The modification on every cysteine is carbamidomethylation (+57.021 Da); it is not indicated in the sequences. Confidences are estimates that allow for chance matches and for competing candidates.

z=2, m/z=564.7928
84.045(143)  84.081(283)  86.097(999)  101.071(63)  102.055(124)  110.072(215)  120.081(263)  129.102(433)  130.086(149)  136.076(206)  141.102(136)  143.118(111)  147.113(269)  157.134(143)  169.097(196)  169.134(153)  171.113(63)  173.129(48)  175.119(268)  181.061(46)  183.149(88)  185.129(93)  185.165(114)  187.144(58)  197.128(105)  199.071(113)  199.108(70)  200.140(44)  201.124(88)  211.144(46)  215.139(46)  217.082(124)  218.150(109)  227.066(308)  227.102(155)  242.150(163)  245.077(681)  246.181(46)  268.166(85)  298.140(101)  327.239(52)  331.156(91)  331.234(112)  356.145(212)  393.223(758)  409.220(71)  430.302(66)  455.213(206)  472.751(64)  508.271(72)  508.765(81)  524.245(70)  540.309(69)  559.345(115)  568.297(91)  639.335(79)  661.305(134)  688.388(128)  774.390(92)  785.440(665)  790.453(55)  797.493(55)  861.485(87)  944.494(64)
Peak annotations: 147.113 y1 +K, 218.150 y2 +A, 331.234 y3 +L, 430.302 y4 +V, 559.345 y5 +E, 688.388 y6 +E, 785.440 y7 +P, 393.223 y7(2+), 245.077 b2 +ED, 129.102 y1-H2O, 130.086 y1-NH3, 200.140 y2-H2O, 201.124 y2-NH3, 227.066 b2-H2O, 102.055 a1, 217.082 a2, 157.134 internal LA-CO, 169.134 internal VP-CO, 185.129 internal LA, 197.128 internal VP, 199.108 internal PE-CO, 227.102 internal PE, 356.145 internal PEE, 455.213 internal VPEE, 568.297 internal PEEVL, 639.335 internal PEEVLA, 84.045 immonium E-H2O, 84.081 immonium K-NH3, 86.097 immonium L/I
Possible peptides:
* EDVPEEVLAK (secure, 99%)
Modifications: none; Formula: C49H81N11O19; Explained intensity: 66%; Bonds covered: 8 of 9; Order taken from the database: E1-D2

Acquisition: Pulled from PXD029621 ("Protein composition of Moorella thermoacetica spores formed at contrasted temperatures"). Sample species: Moorella thermoacetica ATCC 39073. The study asks how sporulation temperature affects the structure and protein composition of Moorella thermoacetica spores. Spores were produced at the optimal (55 °C) or low-limit (45 °C) temperature, and total spore protein extracts were compared by label-free shotgun proteomics on three biological replicates per temperature. Spores lysed by bead beating, proteins given a short SDS-PAGE migration and in-gel trypsin digestion; nanoLC C18 75-min gradient on a Q Exactive Plus, data-dependent HCD, label-free spectral counting. Experimental condition: strain: ATCC 39073; material: spores; treatment: sporulation at 55 °C; medium: meat liver agar; extract: total spore protein extract. Peptides were generated by digestion with trypsin. The peptide ions were fragmented by HCD; the mass spectrometer was Exactive Plus.